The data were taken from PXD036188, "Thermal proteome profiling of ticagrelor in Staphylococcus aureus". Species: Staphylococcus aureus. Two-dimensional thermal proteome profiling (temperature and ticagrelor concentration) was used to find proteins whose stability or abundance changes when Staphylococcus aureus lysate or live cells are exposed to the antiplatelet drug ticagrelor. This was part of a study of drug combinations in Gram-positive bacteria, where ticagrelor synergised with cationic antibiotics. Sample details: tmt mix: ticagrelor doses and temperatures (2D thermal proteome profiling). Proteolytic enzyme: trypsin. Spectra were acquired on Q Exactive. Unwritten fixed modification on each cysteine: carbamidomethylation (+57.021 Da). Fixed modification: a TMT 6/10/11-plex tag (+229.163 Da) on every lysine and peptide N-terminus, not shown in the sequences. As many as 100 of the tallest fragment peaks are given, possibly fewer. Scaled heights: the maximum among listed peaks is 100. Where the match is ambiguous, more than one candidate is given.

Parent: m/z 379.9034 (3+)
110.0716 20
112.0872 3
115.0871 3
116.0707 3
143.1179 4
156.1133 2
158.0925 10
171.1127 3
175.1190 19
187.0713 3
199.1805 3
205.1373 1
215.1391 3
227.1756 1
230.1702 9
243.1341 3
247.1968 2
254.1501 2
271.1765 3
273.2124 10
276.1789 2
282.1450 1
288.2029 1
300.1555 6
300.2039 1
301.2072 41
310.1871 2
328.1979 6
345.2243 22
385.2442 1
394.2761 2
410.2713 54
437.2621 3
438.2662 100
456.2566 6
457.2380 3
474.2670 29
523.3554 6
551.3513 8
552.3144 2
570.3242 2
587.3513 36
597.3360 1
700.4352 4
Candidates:
1. AHILEGLR, probability 99%
Modified residues: only the fixed ones
Formula: C48[13C]4H89N14[15N]O13
Intensity explained: 94%
Backbone bonds with an ion: 7 of 7
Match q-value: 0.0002
Observed mass: 1136.688 Da
Peak annotations: 175.1190 is y1+; 288.2029 is y2+; 345.2243 is y3+; 474.2670 is y4+; 587.3513 is y5+; 700.4352 is y6+; 301.2072 is b1+; 438.2662 is b2+; 551.3513 is b3+; 276.1789 is b3++; 158.0925 is y1-NH3+; 271.1765 is y2-NH3+; 328.1979 is y3-NH3+; 456.2566 is y4-H2O+; 457.2380 is y4-NH3+; 570.3242 is y5-NH3+; 273.2124 is a1+; 410.2713 is a2+; 523.3554 is a3+; 143.1179 is int. GL-CO; 171.1127 is int. GL; 187.0713 is int. EG; 199.1805 is int. IL-CO; 215.1391 is int. LE-CO; 227.1756 is int. IL; 243.1341 is int. LE; 282.1450 is int. LEG-H2O; 300.1555 is int. LEG; 110.0716 is H immonium; 112.0872 is R-NH3 immonium; 230.1702 is cleaved tag